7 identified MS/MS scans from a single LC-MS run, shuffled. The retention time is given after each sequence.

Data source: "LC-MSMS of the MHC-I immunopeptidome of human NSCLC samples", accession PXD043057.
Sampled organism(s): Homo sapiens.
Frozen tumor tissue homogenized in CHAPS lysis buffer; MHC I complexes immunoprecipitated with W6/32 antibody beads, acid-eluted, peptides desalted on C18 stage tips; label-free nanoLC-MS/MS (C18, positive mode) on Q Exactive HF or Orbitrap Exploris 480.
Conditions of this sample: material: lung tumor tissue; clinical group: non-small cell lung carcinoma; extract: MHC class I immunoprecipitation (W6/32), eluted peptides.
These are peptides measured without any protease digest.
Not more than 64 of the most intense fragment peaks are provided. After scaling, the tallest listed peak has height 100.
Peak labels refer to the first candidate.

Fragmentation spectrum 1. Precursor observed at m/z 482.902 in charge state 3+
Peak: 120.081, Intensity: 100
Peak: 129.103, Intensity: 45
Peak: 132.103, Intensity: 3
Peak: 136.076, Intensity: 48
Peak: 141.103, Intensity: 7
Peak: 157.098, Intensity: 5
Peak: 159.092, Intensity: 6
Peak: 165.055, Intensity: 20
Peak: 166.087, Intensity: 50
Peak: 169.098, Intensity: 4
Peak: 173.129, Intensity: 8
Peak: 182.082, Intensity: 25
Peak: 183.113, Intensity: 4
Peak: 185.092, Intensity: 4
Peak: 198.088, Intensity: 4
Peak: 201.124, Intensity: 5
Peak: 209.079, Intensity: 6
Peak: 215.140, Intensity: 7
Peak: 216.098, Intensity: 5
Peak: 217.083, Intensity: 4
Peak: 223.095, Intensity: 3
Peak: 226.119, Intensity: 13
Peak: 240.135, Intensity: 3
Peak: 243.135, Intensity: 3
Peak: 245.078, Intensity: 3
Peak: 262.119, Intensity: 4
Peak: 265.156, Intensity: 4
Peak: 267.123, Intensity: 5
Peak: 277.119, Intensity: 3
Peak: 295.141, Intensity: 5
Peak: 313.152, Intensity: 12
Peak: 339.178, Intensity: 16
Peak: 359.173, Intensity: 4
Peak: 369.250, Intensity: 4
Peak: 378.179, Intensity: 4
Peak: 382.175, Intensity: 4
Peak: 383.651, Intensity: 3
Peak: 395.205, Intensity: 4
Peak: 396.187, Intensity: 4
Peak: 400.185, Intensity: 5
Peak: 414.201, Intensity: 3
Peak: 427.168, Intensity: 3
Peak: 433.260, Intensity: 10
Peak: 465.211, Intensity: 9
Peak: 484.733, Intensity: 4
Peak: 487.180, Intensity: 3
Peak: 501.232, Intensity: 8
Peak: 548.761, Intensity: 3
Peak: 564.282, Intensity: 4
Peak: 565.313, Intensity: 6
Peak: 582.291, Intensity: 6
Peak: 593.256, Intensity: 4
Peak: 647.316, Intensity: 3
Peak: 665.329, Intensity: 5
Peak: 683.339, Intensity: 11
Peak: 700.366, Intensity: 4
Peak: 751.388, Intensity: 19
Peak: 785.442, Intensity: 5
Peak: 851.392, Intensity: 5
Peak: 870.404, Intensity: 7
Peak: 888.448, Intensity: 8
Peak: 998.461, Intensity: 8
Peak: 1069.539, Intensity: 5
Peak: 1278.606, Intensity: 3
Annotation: 182.082 -> y1; 565.313 -> y4; 751.388 -> y5; 888.448 -> y6; 1278.606 -> y9; 169.098 -> b2; 141.103 -> a2; 359.173 -> int. PFN; 120.081 -> F immonium; 136.076 -> Y immonium; 159.092 -> W immonium
Likeliest peptide: APFNEHWRQVY - 99%
Elution time: 76.2 minutes

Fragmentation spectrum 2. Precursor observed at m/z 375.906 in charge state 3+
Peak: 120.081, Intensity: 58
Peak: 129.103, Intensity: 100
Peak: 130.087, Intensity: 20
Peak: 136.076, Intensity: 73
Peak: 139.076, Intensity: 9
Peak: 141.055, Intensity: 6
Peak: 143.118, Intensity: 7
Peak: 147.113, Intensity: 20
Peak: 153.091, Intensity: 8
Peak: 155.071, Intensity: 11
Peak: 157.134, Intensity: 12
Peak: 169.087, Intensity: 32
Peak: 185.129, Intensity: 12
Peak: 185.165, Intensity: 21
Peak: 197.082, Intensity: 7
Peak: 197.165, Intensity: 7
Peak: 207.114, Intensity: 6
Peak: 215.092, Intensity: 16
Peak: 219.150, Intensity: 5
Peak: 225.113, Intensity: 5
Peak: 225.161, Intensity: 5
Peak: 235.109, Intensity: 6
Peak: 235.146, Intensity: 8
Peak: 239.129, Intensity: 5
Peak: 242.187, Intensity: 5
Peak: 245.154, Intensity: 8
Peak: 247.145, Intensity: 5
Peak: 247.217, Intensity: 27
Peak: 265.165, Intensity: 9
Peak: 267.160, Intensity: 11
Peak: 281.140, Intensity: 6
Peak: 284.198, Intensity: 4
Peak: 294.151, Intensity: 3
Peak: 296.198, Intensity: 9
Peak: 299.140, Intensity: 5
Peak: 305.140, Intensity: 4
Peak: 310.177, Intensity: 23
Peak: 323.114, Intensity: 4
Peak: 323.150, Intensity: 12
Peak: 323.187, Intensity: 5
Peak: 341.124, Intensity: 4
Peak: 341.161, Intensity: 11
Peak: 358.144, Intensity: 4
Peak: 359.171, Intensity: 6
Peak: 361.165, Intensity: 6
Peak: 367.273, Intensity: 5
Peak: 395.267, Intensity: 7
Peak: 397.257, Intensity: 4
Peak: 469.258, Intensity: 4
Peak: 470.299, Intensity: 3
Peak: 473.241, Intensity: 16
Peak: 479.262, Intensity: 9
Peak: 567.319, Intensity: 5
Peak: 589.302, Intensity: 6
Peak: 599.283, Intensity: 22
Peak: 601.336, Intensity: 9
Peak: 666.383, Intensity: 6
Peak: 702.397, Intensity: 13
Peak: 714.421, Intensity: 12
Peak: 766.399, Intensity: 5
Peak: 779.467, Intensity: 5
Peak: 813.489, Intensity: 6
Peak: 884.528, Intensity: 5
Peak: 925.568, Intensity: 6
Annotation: 147.113 -> y1; 310.177 -> y2; 473.241 -> y3; 601.336 -> y4; 714.421 -> y5; 813.489 -> y6; 884.528 -> y7; 242.187 -> b2; 129.103 -> y1-18; 130.087 -> y1-17; 225.161 -> b2-17; 296.198 -> b3-17; 395.267 -> b4-17; 284.198 -> int. LAV; 136.076 -> Y immonium
Likeliest peptide: KLAVLKYYK - 99%
Elution time: 59.7 minutes

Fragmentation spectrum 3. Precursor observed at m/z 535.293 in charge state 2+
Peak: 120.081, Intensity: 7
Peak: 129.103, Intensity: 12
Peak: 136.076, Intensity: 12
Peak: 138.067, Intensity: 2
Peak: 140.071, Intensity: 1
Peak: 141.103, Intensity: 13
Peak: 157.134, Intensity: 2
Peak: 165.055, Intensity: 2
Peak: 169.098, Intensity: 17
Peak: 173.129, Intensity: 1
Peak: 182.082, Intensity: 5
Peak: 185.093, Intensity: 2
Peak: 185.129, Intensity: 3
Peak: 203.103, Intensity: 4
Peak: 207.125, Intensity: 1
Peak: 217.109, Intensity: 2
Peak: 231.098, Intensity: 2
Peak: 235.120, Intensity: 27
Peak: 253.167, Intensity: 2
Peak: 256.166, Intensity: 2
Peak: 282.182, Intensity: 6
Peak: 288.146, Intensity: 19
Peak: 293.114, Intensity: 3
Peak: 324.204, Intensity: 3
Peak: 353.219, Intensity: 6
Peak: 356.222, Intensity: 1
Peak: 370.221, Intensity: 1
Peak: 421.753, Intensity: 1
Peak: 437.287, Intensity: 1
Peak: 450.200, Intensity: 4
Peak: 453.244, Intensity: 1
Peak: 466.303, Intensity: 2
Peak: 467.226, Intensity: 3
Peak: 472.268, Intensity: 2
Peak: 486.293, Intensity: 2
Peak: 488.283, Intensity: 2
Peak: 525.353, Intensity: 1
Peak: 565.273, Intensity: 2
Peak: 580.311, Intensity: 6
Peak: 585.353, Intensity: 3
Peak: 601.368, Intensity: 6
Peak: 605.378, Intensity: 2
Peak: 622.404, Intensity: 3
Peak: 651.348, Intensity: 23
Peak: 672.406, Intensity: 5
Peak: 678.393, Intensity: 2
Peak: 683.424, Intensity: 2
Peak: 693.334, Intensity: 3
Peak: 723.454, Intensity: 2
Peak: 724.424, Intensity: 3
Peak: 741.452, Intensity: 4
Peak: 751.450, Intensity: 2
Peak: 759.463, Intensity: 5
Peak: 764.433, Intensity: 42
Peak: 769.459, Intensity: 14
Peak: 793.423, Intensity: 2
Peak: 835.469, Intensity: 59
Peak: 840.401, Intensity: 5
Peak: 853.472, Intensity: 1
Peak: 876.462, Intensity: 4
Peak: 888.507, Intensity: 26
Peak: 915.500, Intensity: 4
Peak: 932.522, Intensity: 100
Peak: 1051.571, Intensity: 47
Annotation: 182.082 -> y1; 467.226 -> y3; 580.311 -> y4; 651.348 -> y5; 764.433 -> y6; 835.469 -> y7; 932.522 -> y8; 235.120 -> b2; 759.463 -> b7; 888.507 -> b8; 293.114 -> y2-18; 450.200 -> y3-17; 915.500 -> y8-17; 217.109 -> b2-18; 288.146 -> b3-18; 472.268 -> b5-18; 585.353 -> b6-18; 741.452 -> b7-18; 207.125 -> a2; 141.103 -> int. PA-28; 157.134 -> int. AI-28; 169.098 -> int. PA; 185.129 -> int. AI; 256.166 -> int. AIA; 282.182 -> int. PAI; 353.219 -> int. PAIA; 466.303 -> int. PAIAL; 622.404 -> int. PAIALR; 136.076 -> Y immonium
Likeliest peptide: HPAIALREY - 99%
Elution time: 58.1 minutes

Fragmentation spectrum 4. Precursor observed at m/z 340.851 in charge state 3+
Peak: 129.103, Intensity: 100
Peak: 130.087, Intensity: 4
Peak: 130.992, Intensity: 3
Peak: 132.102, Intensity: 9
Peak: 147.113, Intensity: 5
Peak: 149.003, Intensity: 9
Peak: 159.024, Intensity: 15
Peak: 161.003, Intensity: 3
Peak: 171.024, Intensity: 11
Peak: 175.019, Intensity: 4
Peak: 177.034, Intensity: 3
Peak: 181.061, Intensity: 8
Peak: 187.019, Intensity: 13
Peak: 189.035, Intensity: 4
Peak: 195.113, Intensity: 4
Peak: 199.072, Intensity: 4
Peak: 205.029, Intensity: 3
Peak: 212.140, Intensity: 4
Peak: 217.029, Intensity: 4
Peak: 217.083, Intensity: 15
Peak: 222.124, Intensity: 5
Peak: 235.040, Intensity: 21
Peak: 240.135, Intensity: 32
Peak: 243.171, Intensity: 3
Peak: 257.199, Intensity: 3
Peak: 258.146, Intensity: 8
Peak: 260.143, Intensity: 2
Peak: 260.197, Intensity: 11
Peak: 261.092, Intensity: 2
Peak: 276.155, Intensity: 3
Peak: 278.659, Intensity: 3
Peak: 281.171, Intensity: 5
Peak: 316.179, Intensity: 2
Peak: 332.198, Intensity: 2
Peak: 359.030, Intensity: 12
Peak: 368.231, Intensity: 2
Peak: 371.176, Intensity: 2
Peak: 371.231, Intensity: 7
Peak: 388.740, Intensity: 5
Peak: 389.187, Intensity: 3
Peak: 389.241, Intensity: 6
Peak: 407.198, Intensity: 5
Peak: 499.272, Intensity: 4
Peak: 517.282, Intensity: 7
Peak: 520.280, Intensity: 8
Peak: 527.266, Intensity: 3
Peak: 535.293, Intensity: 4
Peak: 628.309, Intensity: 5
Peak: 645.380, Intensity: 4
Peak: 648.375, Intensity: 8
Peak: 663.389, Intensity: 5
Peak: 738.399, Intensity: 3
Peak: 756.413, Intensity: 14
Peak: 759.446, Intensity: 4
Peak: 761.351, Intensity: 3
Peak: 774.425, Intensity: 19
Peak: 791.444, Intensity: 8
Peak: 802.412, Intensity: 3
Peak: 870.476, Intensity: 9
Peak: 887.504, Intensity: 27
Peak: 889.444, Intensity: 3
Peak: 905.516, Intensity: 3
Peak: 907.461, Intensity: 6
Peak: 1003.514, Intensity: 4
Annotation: 132.102 -> y1; 260.197 -> y2; 389.241 -> y3; 520.280 -> y4; 648.375 -> y5; 388.740 -> y6^2+; 905.516 -> y7; 761.351 -> b6; 889.444 -> b7; 243.171 -> y2-17; 371.231 -> y3-18; 316.179 -> y5-17^2+; 759.446 -> y6-17; 887.504 -> y7-18; 217.083 -> a2; 371.176 -> int. KME-18; 389.187 -> int. KME; 517.282 -> int. EKKM
Likeliest peptide: DEKKMEKL - 99%
Elution time: 26.4 minutes

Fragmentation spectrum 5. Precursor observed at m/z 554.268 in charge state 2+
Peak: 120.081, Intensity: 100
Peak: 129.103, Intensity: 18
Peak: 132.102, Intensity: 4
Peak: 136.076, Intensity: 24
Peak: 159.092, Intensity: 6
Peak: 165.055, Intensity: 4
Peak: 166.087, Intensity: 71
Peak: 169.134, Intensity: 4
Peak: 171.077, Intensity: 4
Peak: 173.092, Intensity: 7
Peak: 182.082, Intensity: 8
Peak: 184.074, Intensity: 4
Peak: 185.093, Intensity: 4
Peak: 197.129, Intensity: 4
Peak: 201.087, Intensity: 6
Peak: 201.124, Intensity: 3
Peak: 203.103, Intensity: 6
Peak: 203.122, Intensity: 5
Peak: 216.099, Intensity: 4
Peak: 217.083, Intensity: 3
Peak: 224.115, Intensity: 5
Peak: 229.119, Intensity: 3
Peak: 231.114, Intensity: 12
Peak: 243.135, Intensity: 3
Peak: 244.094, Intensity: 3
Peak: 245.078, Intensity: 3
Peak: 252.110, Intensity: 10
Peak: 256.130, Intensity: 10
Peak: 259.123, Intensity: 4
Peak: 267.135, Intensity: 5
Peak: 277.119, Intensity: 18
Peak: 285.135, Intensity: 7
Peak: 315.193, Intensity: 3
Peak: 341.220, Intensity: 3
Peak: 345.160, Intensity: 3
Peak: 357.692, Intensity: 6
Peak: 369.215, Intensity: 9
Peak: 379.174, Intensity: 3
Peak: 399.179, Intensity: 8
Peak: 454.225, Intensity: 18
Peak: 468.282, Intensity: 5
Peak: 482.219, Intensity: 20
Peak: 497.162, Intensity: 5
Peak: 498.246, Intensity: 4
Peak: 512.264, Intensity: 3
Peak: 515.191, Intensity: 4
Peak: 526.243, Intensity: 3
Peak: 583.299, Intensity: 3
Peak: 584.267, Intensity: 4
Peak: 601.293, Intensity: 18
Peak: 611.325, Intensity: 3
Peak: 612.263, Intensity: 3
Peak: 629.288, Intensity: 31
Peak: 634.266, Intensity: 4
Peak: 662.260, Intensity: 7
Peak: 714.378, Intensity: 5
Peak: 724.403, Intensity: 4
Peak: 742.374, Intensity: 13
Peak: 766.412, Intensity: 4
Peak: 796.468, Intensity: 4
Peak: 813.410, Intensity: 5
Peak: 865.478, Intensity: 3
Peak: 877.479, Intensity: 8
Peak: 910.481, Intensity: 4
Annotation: 166.087 -> y1; 231.114 -> b2; 345.160 -> b3; 482.219 -> b4; 629.288 -> b5; 742.374 -> b6; 813.410 -> b7; 277.119 -> y2-18; 612.263 -> b5-17; 203.122 -> a2; 454.225 -> a4; 601.293 -> a5; 714.378 -> a6; 173.092 -> int. AE-28; 201.087 -> int. AE; 224.115 -> int. NH-28; 252.110 -> int. NH; 285.135 -> int. HF; 399.179 -> int. NHF; 498.246 -> int. VNHF; 512.264 -> int. NHFI; 120.081 -> F immonium
Likeliest peptide: MVNHFIAEF - 99%
Elution time: 103.1 minutes

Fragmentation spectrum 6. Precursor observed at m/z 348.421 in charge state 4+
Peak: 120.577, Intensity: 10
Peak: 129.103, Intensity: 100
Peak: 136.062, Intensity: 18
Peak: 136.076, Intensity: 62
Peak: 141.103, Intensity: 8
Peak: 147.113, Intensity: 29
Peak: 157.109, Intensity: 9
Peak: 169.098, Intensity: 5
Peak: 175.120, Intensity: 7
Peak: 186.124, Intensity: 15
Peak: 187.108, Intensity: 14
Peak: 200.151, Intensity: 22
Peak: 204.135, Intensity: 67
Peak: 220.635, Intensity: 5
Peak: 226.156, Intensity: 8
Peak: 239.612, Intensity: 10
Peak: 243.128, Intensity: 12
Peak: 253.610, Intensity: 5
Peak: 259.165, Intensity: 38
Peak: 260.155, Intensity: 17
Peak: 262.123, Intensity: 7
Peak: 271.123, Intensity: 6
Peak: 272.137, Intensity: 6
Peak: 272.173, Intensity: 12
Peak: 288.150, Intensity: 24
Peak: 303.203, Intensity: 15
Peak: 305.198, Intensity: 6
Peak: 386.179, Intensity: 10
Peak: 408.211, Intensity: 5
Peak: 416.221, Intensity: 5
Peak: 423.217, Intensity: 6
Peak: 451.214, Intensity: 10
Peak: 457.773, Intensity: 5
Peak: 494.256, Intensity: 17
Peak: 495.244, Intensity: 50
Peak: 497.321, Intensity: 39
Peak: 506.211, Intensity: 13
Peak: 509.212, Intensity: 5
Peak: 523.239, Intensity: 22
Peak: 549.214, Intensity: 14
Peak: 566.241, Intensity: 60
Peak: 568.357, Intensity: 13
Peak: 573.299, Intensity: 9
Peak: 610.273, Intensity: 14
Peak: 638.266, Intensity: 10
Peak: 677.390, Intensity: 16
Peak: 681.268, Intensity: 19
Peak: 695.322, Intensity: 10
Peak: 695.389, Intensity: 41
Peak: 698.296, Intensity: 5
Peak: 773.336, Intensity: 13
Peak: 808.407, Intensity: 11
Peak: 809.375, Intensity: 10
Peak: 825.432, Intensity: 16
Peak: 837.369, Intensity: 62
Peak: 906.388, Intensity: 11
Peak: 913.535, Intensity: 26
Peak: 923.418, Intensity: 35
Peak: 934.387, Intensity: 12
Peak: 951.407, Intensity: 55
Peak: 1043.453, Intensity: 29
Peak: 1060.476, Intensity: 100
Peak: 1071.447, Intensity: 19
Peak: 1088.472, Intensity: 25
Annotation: 147.113 -> y1; 204.135 -> y2; 303.203 -> y3; 220.635 -> y4^2+; 825.432 -> y7; 288.150 -> b2; 451.214 -> b3; 566.241 -> b4; 681.268 -> b5; 837.369 -> b6; 951.407 -> b7; 1088.472 -> b8; 129.103 -> y1-18; 186.124 -> y2-18; 187.108 -> y2-17; 808.407 -> y7-17; 271.123 -> b2-17; 549.214 -> b4-17; 934.387 -> b7-17; 1071.447 -> b8-17; 260.155 -> a2; 423.217 -> a3; 809.375 -> a6; 923.418 -> a7; 1060.476 -> a8; 272.137 -> int. DR; 386.179 -> int. DRN; 408.211 -> int. RNH; 523.239 -> int. DRNH; 136.076 -> Y immonium
Likeliest peptide: RMYDDRNHVGK - 99%
Elution time: 16.0 minutes

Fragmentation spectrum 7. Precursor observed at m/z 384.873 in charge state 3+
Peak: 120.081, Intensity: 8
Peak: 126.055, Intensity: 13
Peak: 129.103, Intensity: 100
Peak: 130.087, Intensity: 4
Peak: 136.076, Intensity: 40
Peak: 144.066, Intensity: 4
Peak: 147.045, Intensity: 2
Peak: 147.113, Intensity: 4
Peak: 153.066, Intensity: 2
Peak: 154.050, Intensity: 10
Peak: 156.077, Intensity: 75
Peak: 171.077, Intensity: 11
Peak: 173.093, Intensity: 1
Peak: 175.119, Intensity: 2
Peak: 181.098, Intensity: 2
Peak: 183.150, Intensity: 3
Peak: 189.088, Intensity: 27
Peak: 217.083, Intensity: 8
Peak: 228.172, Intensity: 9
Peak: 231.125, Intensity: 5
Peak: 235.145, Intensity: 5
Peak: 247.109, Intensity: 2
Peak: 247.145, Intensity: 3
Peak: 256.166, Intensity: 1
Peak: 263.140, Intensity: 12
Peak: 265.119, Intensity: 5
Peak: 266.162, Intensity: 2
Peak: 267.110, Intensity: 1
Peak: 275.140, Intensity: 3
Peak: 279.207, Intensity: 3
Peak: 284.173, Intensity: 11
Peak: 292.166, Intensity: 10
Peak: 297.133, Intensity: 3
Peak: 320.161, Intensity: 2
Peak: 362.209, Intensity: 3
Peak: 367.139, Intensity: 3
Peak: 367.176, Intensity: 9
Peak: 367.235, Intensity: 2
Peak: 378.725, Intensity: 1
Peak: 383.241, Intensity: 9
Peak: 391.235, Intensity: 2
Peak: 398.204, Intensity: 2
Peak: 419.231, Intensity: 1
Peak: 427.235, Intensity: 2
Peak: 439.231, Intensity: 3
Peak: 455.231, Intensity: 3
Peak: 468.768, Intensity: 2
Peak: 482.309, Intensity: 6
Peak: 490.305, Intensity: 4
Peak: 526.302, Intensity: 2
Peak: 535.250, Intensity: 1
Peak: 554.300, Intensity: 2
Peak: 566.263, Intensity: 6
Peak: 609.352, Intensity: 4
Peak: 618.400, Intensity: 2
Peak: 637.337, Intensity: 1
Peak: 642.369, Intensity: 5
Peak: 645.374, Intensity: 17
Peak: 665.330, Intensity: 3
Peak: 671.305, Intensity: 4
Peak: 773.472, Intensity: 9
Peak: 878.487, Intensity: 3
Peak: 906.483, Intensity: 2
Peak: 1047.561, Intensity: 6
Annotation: 156.077 -> y1; 284.173 -> y2; 383.241 -> y3; 482.309 -> y4; 645.374 -> y5; 773.472 -> y6; 468.768 -> y7^2+; 217.083 -> b2; 671.305 -> b5; 266.162 -> y2-18; 378.725 -> y6-17^2+; 1047.561 -> y8-18; 189.088 -> a2; 228.172 -> int. VK; 235.145 -> int. YV-28; 263.140 -> int. YV; 292.166 -> int. YK; 362.209 -> int. YVV; 391.235 -> int. KYV; 455.231 -> int. YKY; 490.305 -> int. KYVV; 554.300 -> int. YKYV; 136.076 -> Y immonium
Likeliest peptide: SEYKYVVKH - 99%
Elution time: 25.7 minutes